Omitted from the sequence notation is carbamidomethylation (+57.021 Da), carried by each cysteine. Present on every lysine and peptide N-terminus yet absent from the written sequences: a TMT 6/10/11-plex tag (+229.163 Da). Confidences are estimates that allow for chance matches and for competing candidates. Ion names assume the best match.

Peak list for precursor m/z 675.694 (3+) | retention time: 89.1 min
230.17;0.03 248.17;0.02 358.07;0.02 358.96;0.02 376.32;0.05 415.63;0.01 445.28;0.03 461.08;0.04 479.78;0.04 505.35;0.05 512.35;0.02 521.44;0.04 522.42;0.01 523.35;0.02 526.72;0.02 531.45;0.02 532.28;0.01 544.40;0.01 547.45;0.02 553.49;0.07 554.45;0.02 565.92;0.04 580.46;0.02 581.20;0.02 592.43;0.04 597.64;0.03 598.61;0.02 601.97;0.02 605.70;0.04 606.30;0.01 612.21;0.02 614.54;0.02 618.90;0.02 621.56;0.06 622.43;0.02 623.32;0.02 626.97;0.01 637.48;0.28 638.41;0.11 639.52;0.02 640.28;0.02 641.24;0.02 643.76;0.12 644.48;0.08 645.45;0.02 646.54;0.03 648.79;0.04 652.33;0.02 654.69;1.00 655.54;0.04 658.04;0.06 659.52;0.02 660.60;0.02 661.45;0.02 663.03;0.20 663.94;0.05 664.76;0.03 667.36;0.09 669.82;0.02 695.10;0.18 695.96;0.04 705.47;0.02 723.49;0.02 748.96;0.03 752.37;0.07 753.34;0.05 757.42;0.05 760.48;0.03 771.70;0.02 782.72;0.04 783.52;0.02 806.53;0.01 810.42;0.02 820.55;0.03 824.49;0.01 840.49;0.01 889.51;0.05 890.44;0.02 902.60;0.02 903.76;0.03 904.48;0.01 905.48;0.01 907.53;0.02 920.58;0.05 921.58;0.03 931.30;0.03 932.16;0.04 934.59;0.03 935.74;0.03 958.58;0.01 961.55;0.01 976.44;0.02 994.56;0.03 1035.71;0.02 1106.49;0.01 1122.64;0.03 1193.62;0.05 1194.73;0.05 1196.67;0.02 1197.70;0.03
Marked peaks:
376.32: y1
580.46: y3
637.48: y4
920.58: y7
820.55: y13^2+
479.78: b6^2+
553.49: b7^2+
601.97: b8^2+
695.10: b10^2+
723.49: b11^2+
505.35: y2-H2O
638.41: y4 isotope
921.58: y7 isotope
Likeliest peptide: RCPTLTM(+15.99)PAN(+0.98)GGFK (95%)
Modified residues: oxidation on M7 and deamidation on N10 | Theoretical neutral mass: 2024.0589 Da | Bonds covered: 7 of 13 | Protein's organism: Mus musculus | Neutral mass: 2024.060 Da | Residues the ladder does not order: C2-T6, A9-N10, G12-F13

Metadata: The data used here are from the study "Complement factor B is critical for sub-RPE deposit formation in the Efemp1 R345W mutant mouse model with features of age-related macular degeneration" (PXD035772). The biological source of the sample is Mus musculus. Cleavage enzyme: trypsin. The fragmentation method was CID, and the measurements were made on Orbitrap Fusion Lumos. Expect fragment mass errors of up to 0.5 m/z.